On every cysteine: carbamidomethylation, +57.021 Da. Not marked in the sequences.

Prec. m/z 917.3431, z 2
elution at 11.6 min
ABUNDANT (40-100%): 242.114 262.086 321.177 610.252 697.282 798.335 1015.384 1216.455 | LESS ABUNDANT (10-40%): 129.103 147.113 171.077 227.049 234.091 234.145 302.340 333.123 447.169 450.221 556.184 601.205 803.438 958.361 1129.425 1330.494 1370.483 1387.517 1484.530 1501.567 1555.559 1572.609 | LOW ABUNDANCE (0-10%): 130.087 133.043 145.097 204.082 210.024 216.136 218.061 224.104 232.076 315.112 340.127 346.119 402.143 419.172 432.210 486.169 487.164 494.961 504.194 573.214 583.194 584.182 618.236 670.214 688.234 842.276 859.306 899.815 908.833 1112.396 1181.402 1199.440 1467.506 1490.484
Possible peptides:
1. TCANGNSNGCTSCESSK 99%
Calculated monoisotopic mass: 1832.6724 Da
Explained intensity: 79%
Bond coverage: 15 of 16
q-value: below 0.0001
What each peak is: 147.113 (y1) | 234.145 (y2) | 321.177 (y3) | 450.221 (y4) | 610.252 (y5) | 697.282 (y6) | 798.335 (y7) | 958.361 (y8) | 1015.384 (y9) | 1129.425 (y10) | 1216.455 (y11) | 1330.494 (y12) | 1387.517 (y13) | 1501.567 (y14) | 1572.609 (y15) | 262.086 (b2) | 333.123 (b3) | 447.169 (b4) | 504.194 (b5) | 618.236 (b6) | 129.103 (y1-H2O) | 130.087 (y1-NH3) | 216.136 (y2-H2O) | 432.210 (y4-H2O) | 1112.396 (y10-NH3) | 1199.440 (y11-NH3) | 1370.483 (y13-NH3) | 1484.530 (y14-NH3) | 1555.559 (y15-NH3) | 315.112 (b3-H2O) | 487.164 (b5-NH3) | 601.205 (b6-NH3) | 688.234 (b7-NH3) | 859.306 (b9-NH3) | 234.091 (a2) | 419.172 (a4) | 908.833 (precursor-NH3(2+)) | 204.082 (internal-CA-CO) | 218.061 (internal-GC) | 232.076 (internal-CA) | 346.119 (internal-CAN) | 133.043 (imm(C(cam)))

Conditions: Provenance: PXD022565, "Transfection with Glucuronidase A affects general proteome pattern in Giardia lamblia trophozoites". Origin (species): Giardia duodenalis assemblage B. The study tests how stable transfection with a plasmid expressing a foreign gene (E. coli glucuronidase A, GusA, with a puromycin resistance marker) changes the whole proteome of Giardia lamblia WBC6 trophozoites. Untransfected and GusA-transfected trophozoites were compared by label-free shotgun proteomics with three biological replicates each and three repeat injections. Experimental condition: strain: WBC6; material: trophozoites; genotype: wild type (untransfected); medium: modified TYI-S-33. Cleavage enzyme: trypsin. MS2 spectra: HCD, acquired on Q Exactive HF.